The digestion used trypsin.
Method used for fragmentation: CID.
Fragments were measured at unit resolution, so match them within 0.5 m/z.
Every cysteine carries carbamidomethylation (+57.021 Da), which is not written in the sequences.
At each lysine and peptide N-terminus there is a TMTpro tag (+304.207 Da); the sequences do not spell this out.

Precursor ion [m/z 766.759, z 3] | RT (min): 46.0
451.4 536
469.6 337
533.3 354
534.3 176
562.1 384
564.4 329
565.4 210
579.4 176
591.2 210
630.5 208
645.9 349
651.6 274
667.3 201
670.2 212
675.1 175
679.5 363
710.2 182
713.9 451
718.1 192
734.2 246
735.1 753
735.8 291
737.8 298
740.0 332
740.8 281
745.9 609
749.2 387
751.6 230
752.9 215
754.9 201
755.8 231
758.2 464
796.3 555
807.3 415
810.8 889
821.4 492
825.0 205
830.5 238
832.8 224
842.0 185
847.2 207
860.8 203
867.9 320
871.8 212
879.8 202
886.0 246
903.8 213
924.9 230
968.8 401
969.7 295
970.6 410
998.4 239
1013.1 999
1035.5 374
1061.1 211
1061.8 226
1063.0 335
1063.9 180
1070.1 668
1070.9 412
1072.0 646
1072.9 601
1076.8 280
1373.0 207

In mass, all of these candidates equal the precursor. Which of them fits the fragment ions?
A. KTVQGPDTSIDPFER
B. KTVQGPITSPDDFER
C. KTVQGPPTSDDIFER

Which one? C, KTVQGPPTSDDIFER.

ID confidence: 99%
Matched peaks:
451.4	y3
469.6	b3²⁺
533.3	b4²⁺
562.1	b5²⁺
564.4	y4
679.5	y5
752.9	b9²⁺
810.8	b10²⁺ or a2
867.9	b11²⁺
924.9	b12²⁺
998.4	b13²⁺
1063.0	b14²⁺